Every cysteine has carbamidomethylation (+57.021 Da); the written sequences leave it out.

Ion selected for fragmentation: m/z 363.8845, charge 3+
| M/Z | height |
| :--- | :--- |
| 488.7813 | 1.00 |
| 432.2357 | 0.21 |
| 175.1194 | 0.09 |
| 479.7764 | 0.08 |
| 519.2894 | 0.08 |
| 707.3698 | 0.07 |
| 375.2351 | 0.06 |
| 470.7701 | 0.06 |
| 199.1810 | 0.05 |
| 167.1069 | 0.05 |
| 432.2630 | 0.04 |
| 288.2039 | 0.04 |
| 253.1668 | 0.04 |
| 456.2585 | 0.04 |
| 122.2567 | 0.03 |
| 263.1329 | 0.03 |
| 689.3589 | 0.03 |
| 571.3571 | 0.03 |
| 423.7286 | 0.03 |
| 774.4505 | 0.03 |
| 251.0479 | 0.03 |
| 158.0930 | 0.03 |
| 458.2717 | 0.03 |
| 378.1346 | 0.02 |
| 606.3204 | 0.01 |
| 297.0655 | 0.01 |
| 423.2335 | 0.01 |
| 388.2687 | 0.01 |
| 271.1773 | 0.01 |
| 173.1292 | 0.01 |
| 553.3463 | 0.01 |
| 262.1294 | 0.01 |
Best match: ILRTSSGSIR
Conf.: firm, 99%
Modifications: none
Calculated monoisotopic mass: 1088.6302 Da
Share of listed intensity explained: 82%
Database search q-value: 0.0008
Protein match: Protein FAM98A (FAM98A, Q8NCA5)
Location: 278-287
Species: Homo sapiens
Order not fixed by the main ion series: S6-G7
Peaks accounted for:
158.0930 y1-NH3
175.1194 y1
199.1810 a2
271.1773 y2-NH3
288.2039 y2
375.2351 y3
423.2335 y8-H2O^2
423.7286 y8-NH3^2
432.2357 y8^2
458.2717 b9^2
479.7764 y9-H2O^2
488.7813 y9^2
519.2894 y5
553.3463 b5-H2O
571.3571 b5
606.3204 y6
689.3589 y7-H2O
707.3698 y7

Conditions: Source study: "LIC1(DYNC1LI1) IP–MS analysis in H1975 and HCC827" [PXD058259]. The sample analysed here came from Homo sapiens. The sample: strain: NCI-H1975; material: cell lysate immunoprecipitate; extract: anti-V5 immunoprecipitation, in-gel digest. The enzyme used for digestion was trypsin. Fragmentation method: HCD.